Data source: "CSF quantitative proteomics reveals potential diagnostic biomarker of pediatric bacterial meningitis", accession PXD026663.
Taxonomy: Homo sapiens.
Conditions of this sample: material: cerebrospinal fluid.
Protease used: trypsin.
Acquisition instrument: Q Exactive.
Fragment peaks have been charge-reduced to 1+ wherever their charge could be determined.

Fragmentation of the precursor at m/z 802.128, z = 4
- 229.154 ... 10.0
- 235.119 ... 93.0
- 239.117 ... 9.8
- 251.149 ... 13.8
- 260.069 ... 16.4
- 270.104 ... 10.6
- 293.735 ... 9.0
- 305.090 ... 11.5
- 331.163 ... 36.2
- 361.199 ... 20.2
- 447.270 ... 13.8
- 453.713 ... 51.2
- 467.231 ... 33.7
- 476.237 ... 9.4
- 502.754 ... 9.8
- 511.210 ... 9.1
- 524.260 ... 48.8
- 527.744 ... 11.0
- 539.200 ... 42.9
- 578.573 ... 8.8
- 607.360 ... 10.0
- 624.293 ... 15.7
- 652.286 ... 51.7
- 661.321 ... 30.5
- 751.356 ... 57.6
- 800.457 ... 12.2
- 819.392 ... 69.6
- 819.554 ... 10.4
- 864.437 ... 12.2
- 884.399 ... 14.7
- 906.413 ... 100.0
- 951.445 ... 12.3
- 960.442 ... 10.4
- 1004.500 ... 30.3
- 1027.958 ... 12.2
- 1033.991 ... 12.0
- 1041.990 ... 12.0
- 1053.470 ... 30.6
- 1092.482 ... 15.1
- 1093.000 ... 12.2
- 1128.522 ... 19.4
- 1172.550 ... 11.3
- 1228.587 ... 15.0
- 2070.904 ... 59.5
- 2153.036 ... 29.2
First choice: [Carbamidomethyl]-C[Carbamidomethyl]SPHLVLSALTSDNHGATYAFSGTHYWR
Match probability: 75%
Explained peaks: 235.119 internal-PH, 251.149 internal-HL, 270.104 b4++, 305.090 b2, 331.163 y4++, 361.199 y2, 447.270 internal-PHLV, 453.713 y7++, 467.231 b8-H2O++, 476.237 b8++, 502.754 b9-H2O++, 511.210 a4, 524.260 y3, 539.200 b4, 624.293 a5, 652.286 b5, 661.321 y4, 751.356 b6, 819.392 y6, 864.437 b7, 884.399 y15++, 906.413 y7, 951.445 b18-NH3++, 1004.500 b9-H2O, 1092.482 y19++, 2070.904 y18